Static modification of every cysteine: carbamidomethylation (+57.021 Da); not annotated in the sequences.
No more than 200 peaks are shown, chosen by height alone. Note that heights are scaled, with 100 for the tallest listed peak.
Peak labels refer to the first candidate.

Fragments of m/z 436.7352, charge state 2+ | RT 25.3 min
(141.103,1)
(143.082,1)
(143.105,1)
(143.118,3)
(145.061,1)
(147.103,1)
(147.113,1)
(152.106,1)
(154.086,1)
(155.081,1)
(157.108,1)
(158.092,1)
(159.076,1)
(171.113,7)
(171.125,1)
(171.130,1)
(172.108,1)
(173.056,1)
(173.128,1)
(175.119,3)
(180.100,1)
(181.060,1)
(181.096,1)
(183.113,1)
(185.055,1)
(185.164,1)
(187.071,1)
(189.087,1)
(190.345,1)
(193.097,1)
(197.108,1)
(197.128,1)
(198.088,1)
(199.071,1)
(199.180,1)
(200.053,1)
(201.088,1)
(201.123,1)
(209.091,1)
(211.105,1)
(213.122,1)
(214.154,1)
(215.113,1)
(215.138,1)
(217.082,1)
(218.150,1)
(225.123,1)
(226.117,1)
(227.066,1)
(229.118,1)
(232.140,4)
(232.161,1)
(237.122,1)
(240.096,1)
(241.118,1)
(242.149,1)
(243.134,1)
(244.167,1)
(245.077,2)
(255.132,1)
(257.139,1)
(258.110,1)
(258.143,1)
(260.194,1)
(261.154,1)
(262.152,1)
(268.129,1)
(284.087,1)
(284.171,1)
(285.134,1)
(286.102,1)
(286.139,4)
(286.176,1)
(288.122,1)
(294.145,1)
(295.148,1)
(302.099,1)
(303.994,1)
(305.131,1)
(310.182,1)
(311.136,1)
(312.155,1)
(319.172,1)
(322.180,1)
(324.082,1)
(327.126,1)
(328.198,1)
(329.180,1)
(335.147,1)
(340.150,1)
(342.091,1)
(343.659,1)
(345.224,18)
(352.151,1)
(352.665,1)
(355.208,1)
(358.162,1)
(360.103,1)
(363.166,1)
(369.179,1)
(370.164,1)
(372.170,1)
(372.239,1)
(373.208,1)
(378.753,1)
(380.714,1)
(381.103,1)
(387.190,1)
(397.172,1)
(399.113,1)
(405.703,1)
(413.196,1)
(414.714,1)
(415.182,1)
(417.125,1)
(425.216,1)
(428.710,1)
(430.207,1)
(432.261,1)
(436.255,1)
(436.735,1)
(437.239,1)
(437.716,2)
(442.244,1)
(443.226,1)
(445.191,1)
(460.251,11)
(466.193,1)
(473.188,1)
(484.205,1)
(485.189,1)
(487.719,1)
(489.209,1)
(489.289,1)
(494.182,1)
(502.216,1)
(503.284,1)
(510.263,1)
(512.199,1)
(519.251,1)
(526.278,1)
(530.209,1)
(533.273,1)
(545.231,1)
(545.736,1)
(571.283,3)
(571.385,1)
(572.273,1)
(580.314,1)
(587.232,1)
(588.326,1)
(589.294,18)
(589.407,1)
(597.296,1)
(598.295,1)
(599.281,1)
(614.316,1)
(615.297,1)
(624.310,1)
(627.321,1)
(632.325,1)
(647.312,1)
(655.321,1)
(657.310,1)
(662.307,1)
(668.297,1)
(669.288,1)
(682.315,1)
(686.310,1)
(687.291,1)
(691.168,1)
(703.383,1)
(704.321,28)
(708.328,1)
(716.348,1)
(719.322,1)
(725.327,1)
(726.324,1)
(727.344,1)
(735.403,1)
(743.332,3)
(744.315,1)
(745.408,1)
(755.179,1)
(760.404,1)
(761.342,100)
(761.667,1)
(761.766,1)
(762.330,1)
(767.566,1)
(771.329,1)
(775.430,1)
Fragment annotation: 147.113 y(1) +K, 218.150 y(2) +A, 588.326 y(6), 735.403 y(7) +F, 285.134 b(2) +HF, 413.196 b(4) +GA, 526.278 b(5) +I, 655.321 b(6) +E, 201.123 y(2)-NH3, 329.180 y(3)-H2O, 257.139 a(2), 627.321 a(6), 436.735 precursor++, 258.143 a(2) iso1, 437.239 precursor++ iso1
Peptide matches:
#1 HFGAIEAK	60%
Neutral mass: 871.456 Da
Probable second peptide in the scan: IGDEDIGR (2+, m/z 437.72): 171.113 b(2), 175.119 y(1), 232.140 y(2), 286.139 b(3), 345.224 y(3), 415.182 b(4), 460.251 y(4), 530.209 b(5), 589.294 y(5), 704.321 y(6), 761.342 y(7)

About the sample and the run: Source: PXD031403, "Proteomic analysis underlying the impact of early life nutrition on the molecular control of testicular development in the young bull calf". The sample derives from Bos taurus. Digestion: trypsin. The peptide ions were fragmented by HCD; the mass spectrometer was Q Exactive.